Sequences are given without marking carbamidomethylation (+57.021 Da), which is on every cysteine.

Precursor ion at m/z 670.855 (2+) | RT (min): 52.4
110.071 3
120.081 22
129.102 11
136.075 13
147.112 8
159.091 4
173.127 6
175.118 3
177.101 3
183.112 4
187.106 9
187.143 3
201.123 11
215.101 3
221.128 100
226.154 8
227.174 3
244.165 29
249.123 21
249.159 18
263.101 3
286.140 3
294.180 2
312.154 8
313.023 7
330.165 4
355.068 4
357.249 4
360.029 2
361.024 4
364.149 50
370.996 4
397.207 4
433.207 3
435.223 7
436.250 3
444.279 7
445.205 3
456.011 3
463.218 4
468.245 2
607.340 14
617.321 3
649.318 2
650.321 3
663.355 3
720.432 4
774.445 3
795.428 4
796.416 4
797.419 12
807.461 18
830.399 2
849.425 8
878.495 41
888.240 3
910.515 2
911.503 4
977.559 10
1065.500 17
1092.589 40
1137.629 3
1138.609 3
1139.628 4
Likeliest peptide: TFDVASLYSLPK [secure, 99%]
Modifications: none
Formula: C63H97N13O19
Intensity explained: 74%
Bonds covered: 10 of 11
Source protein: BTB/POZ domain-containing protein 9 (BTBD9, Q96Q07)
Protein's organism: Homo sapiens
Measured neutral mass: 1339.695 Da
Residues whose order the peaks leave open: T1-F2
Matched peaks:
110.071 3 unknown
120.081 22 imm(F)
129.102 11 y1-H2O
136.075 13 imm(Y)
147.112 8 y1
159.091 4 unknown
173.127 6 internal SL-CO
175.118 3 unknown
177.101 3 unknown
183.112 4 internal SL-H2O
187.106 9 internal DV-CO
187.143 3 unknown
201.123 11 internal SL
215.101 3 internal DV
221.128 100 a2
226.154 8 y2-H2O
227.174 3 unknown
244.165 29 y2
249.123 21 b2
249.159 18 unknown
263.101 3 internal FD
286.140 3 internal DVA
294.180 2 unknown
312.154 8 unknown
313.023 7 unknown
330.165 4 unknown
355.068 4 unknown
357.249 4 y3
360.029 2 unknown
361.024 4 unknown
364.149 50 b3
370.996 4 unknown
397.207 4 unknown
433.207 3 internal FDVA
435.223 7 a4
436.250 3 unknown
444.279 7 y4
445.205 3 b4-H2O
456.011 3 unknown
463.218 4 b4
468.245 2 unknown
607.340 14 y5
617.321 3 unknown
649.318 2 unknown
650.321 3 unknown
663.355 3 unknown
720.432 4 y6
774.445 3 unknown
795.428 4 unknown
796.416 4 unknown
797.419 12 unknown
807.461 18 y7
830.399 2 unknown
849.425 8 unknown
878.495 41 y8
888.240 3 unknown
910.515 2 unknown
911.503 4 unknown
977.559 10 y9
1065.500 17 unknown
1092.589 40 y10
1137.629 3 unknown
1138.609 3 unknown
1139.628 4 unknown

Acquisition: This one is from Homo sapiens. The fragments were produced by HCD.